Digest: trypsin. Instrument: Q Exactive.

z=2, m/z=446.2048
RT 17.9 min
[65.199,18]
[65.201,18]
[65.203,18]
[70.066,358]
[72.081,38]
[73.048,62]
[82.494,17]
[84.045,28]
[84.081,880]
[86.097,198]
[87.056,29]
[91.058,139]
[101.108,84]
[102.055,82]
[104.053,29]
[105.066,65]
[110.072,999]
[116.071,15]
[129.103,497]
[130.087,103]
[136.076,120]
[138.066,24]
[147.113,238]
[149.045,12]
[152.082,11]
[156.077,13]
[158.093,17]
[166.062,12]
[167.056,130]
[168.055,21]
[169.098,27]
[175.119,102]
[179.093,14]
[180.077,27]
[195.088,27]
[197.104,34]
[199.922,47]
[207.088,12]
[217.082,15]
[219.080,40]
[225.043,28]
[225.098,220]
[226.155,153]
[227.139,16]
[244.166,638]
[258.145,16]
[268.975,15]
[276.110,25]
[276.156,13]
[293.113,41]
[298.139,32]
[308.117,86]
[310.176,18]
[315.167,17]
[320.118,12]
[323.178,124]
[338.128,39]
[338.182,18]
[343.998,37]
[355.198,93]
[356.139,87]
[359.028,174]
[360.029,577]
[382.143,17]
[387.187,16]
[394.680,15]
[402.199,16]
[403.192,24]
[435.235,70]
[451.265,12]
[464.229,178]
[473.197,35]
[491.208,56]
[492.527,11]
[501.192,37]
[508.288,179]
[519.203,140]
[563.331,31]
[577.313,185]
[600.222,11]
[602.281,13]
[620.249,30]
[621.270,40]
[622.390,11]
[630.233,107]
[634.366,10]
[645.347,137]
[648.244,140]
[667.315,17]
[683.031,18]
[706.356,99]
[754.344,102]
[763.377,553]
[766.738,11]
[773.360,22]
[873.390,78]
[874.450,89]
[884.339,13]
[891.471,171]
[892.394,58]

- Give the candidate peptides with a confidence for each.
  HSMYEPK, firm, 99%

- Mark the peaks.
  70.066 -> immonium P | 84.045 -> immonium E-H2O | 84.081 -> immonium K-NH3 | 101.108 -> immonium K | 102.055 -> immonium E | 104.053 -> immonium M | 110.072 -> immonium H | 129.103 -> y1-H2O | 130.087 -> y1-NH3 | 136.076 -> immonium Y | 147.113 -> y1 | 197.104 -> a2 | 207.088 -> b2-H2O | 225.098 -> b2 | 226.155 -> y2-H2O | 227.139 -> y2-NH3 | 244.166 -> y2 | 338.128 -> b3-H2O | 355.198 -> y3-H2O | 356.139 -> b3 | 382.143 -> int SMY | 491.208 -> a4 | 501.192 -> b4-H2O | 519.203 -> b4 | 620.249 -> a5 | 630.233 -> b5-H2O | 648.244 -> b5 | 667.315 -> y5 | 754.344 -> y6
Further peaks fit a co-eluting peptide: KGEIGTMR, charge 2, m/z 446.24; its peaks: 175.119 -> y1 | 315.167 -> b3 | 464.229 -> y4 | 577.313 -> y5 | 706.356 -> y6 | 763.377 -> y7